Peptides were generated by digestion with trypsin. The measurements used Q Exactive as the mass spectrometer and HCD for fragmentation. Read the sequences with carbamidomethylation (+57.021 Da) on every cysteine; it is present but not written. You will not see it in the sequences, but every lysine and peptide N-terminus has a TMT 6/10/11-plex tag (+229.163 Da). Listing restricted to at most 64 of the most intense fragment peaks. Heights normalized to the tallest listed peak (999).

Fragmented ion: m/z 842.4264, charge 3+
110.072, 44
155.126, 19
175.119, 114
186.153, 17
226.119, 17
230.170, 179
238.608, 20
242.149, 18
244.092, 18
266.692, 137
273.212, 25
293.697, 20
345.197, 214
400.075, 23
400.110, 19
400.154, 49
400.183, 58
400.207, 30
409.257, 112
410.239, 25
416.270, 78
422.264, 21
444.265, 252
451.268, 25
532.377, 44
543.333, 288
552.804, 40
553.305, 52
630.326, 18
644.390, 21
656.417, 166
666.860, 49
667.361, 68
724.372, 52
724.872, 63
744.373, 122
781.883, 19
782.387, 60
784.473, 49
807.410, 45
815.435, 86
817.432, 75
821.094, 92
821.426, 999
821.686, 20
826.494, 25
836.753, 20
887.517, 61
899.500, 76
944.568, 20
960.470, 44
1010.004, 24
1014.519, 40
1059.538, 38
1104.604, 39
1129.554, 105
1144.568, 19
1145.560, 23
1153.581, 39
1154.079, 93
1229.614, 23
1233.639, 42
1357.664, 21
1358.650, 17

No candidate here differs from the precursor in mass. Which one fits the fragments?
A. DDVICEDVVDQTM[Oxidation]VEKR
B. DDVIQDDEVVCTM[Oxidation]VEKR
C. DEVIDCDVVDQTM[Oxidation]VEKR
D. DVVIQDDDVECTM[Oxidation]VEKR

D, sequence DVVIQDDDVECTM[Oxidation]VEKR. Matching the b and y ions to the spectrum gives 4 for A, 5 for B, 4 for C and 12 for D.

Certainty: near certain, 99%
Peaks accounted for: y1 (175.119) | intact tag (230.170) | y2²⁺ (266.692) | b1 (345.197) | a2 (416.270) | b2 (444.265) | y2 (532.377) | b3 (543.333) | y3-NH3 (644.390) | b4 (656.417) | b5 (784.473) | precursor-CH4SO³⁺ (821.094) | precursor-NH3³⁺ (836.753) | b6 (899.500) | y6-CH4SO (944.568) | b7 (1014.519) | y7-CH4SO (1104.604) | b8 (1129.554) | y8-CH4SO (1233.639) | b10 (1357.664)